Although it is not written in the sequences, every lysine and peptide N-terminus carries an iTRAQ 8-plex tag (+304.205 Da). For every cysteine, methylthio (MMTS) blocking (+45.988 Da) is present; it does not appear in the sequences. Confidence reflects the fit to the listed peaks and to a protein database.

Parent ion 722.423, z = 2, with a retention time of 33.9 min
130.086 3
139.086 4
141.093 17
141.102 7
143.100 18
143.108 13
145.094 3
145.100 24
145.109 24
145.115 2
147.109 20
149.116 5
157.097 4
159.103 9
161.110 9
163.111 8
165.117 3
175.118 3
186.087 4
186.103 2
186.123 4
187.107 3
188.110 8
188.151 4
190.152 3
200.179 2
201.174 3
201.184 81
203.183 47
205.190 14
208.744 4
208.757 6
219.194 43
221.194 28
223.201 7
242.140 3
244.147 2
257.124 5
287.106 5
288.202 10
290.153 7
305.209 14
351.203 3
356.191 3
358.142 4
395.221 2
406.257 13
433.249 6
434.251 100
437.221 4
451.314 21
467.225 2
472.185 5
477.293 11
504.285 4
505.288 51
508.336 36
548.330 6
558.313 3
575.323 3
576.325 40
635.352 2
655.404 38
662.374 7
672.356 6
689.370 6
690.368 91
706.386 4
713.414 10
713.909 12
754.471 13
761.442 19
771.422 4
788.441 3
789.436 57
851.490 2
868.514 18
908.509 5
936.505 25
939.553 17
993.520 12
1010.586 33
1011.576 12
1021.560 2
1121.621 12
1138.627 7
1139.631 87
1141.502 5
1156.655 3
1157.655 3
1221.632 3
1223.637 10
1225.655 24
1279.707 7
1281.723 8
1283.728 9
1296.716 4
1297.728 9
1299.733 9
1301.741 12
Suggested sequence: EAANVFGK
Certainty: firm
Modifications: only the fixed ones
Formula: C51[13C]14H106N16[15N]2O18
Matched intensity: 48%
Backbone bonds with an ion: 7 of 7
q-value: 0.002
Cleavage: one end was not made by the enzyme
Order not shown by the fragments: none
Assigned peaks:
451.31	y1
508.34	y2
655.40	y3
754.47	y4
868.51	y5
939.55	y6
1010.59	y7
434.25	b1
505.29	b2
576.33	b3
690.37	b4
789.44	b5
936.51	b6
993.52	b7
851.49	y5-NH3
558.31	b3-H2O
672.36	b4-H2O
771.42	b5-H2O
406.26	a1
477.29	a2
548.33	a3
662.37	a4
761.44	a5
908.51	a6
713.41	prec-H2O^2
713.91	prec-NH3^2
186.09	int AN
257.12	int AAN
356.19	int AANV
305.21	intact tag

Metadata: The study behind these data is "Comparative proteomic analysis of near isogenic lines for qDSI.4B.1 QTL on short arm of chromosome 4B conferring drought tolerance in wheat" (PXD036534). Source organism: Triticum aestivum. Protease for the digest: trypsin. Instrument for these spectra: Q Exactive HF.